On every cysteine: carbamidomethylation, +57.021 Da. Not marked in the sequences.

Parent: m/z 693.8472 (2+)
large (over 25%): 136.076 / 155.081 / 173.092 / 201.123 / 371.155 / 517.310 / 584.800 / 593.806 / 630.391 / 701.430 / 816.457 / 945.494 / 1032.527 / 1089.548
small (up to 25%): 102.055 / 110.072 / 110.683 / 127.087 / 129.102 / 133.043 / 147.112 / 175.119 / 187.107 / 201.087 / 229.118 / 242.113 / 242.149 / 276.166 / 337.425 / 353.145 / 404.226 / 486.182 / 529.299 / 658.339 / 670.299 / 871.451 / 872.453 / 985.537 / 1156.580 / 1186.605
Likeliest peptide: AEPGSEDAILQTR - 99%
Modifications: none; Chemical formula: C57H95N17O23; Precursor mass error: +0.8 ppm; Explained intensity: 70%; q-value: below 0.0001; Source protein: Ubiquitin-like-conjugating enzyme ATG3 (atg3, A0A8P4K1V3); Protein positions: 189-201; Species: Dicentrarchus labrax; Neutral mass: 1385.680 Da; Order not shown by the fragments: A1-E2
Explained peaks:
immonium E	102.055
int PG-CO	127.087
int PG	155.081
a2	173.092
y1	175.119
b2	201.087
int PGS	242.113
int LQ	242.149
y2	276.166
int EPGS	371.155
y3	404.226
int PGSED	486.182
y4	517.310
y11-H2O++	584.800
y11++	593.806
y5	630.391
y6	701.430
y7	816.457
y8	945.494
y9	1032.527
y10	1089.548
y11	1186.605

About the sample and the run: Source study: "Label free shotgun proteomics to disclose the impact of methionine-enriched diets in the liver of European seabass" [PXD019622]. The sample was sourced from Dicentrarchus labrax. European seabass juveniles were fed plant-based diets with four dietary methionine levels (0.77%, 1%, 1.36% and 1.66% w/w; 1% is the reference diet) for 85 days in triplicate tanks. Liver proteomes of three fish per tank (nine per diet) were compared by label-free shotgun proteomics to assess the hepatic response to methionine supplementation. Sample details: material: liver; time: 85 days of feeding. Peptides were generated by digestion with trypsin. Acquisition was done on Q Exactive.